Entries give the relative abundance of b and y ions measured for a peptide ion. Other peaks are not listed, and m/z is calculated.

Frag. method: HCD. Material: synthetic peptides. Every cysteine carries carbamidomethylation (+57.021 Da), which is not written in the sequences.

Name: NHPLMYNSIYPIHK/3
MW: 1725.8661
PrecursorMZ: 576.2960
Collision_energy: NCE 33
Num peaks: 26
147.113 20 y1
247.658 4 y4++
252.109 84 b2
284.172 72 y2
329.190 10 y5++
349.162 5 b3
378.679 2 b6++
397.256 9 y3
429.248 3 y7++
435.700 6 b7++
462.246 30 b4
479.216 11 b8++
494.309 93 y4
567.801 4 y9++
593.286 70 b5
657.372 100 y5
738.389 6 y12++
756.350 38 b6
770.456 18 y6
857.488 23 y7
870.393 17 b7
957.425 26 b8
971.531 9 y8
1070.509 5 b9
1134.594 3 y9
1265.635 3 y10

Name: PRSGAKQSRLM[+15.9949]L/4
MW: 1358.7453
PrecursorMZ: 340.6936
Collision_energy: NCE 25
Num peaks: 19
127.584 4 b2++
132.102 16 y1
199.611 1 b4++
235.130 2 b5++
242.473 2 b7+++
254.161 8 b2
299.177 13 b6++
318.181 3 y5++
323.518 55 b9+++
341.193 8 b3
361.212 49 b10+++
363.206 6 b7++
398.215 9 b4
410.224 100 b11+++
421.571 2 y11+++
469.252 26 b5
484.773 16 b9++
541.315 12 b10++
597.347 12 b6

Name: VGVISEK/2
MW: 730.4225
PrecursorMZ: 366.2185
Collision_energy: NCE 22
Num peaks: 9
147.113 5 y1
157.097 15 b2
256.166 8 b3
276.155 3 y2
288.174 6 y5++
363.187 14 y3
476.271 31 y4
575.340 29 y5
632.361 100 y6

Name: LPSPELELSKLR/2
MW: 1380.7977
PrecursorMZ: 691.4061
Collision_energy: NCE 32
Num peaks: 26
175.119 7 y1
211.144 19 b2
288.203 3 y2
298.176 15 b3
373.232 1 y6++
395.229 1 b4
416.298 3 y3
429.774 3 y7++
494.295 3 y8++
503.330 11 y4
524.271 3 b5
542.822 100 y9++
586.338 28 y10++
616.414 15 y5
634.864 50 y11++
637.356 1 b6
745.457 19 y6
766.398 2 b7
858.541 24 y7
879.482 1 b8
987.583 11 y8
1084.636 52 y9
1094.609 1 b10
1171.668 42 y10
1207.693 1 b11
1268.721 7 y11

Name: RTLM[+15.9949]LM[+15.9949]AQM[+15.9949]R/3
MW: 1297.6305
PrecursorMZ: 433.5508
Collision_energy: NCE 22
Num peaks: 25
175.119 4 y1
186.124 1 b3++
225.610 2 y3++
258.156 3 b2
259.641 43 b4++
261.129 10 y4++
316.183 21 b5++
322.154 10 y2
334.646 19 y5++
371.240 24 b3
389.701 39 b6++
391.188 5 y6++
425.220 6 b7++
450.213 30 y3
464.706 3 y7++
489.249 1 b8++
518.276 65 b4
521.248 100 y8++
521.250 100 y4
562.767 1 b9++
631.360 61 b5
668.285 30 y5
778.395 7 b6
781.370 12 y6
849.432 2 b7

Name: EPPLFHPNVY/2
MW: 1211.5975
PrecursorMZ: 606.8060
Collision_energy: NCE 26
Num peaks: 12
182.081 85 y1
227.103 8 b2
281.150 9 y2
492.245 19 y4
493.758 48 y8++
516.269 3 b9++
542.285 14 y9++
629.304 11 y5
721.367 3 b6
776.373 21 y6
889.457 11 y7
986.509 100 y8

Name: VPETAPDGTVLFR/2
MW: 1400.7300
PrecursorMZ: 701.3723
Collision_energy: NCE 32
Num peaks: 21
175.119 4 y1
197.128 11 b2
322.187 2 y2
326.171 7 b3
427.219 5 b4
435.271 2 y3
452.748 11 y8++
488.267 2 y9++
498.256 5 b5
534.340 1 y4
603.312 1 y11++
635.388 1 y5
651.838 24 y12++
692.409 25 y6
807.436 5 y7
904.489 100 y8
975.526 22 y9
1076.573 33 y10
1205.616 20 y11
1227.626 1 b12
1302.669 5 y12

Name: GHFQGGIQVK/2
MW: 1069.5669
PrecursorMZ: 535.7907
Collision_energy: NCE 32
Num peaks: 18
147.113 26 y1
195.088 100 b2
246.181 10 y2
342.156 32 b3
349.174 4 b7++
374.240 8 y3
413.204 3 b8++
470.215 6 b4
507.280 13 y9++
527.236 34 b5
544.345 3 y5
584.258 10 b6
601.367 26 y6
697.342 16 b7
729.425 19 y7
825.400 13 b8
876.494 64 y8
924.469 5 b9

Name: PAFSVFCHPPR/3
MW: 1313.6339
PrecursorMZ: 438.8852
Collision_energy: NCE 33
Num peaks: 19
169.097 31 b2
175.119 31 y1
253.645 5 y4++
272.172 12 y2
316.166 17 b3
333.661 5 y5++
369.224 100 y3
403.198 8 b4
407.195 18 y6++
456.729 9 y7++
500.245 22 y8++
502.266 5 b5
506.283 29 y4
573.779 19 y9++
609.298 18 y10++
666.314 27 y5
813.382 39 y6
912.451 10 y7
999.483 20 y8

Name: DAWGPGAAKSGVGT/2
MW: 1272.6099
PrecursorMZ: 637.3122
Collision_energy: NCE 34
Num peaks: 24
120.066 19 y1
177.087 28 y2
187.071 19 b2
276.155 2 y3
333.177 1 y4
373.151 25 b3
420.209 5 y5
422.730 100 y10++
430.172 69 b4
451.241 7 y11++
499.738 1 b11++
527.225 2 b5
544.280 2 y12++
548.304 30 y6
619.341 35 y7
655.283 4 b7
690.378 14 y8
747.400 28 y9
844.452 70 y10
901.474 63 y11
941.448 2 b10
998.469 7 b11
1087.553 1 y12
1097.537 4 b12

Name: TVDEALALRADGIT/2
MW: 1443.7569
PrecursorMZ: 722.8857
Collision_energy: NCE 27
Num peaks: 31
120.066 18 y1
201.123 76 b2
233.150 7 y2
290.171 3 y3
316.150 35 b3
405.198 1 y4
445.193 25 b4
476.235 6 y5
485.272 6 b9++
500.793 1 y10++
516.230 22 b5
520.790 1 b10++
578.304 3 b11++
606.815 19 b12++
629.314 11 b6
632.336 46 y6
663.357 3 b13++
672.362 2 y13++
700.351 10 b7
745.420 57 y7
813.435 2 b8
816.457 100 y8
929.541 73 y9
969.536 18 b9
1000.579 48 y10
1040.573 9 b10
1129.621 19 y11
1155.600 15 b11
1212.622 66 b12
1244.648 93 y12
1325.706 12 b13

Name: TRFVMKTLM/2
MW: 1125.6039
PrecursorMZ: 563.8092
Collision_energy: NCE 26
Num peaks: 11
150.058 44 y1
263.142 23 y2
364.190 11 y3
405.224 69 b3
432.742 33 b7++
489.284 100 b8++
504.293 21 b4
635.333 38 b5
763.428 57 b6
864.476 18 b7
869.462 11 y7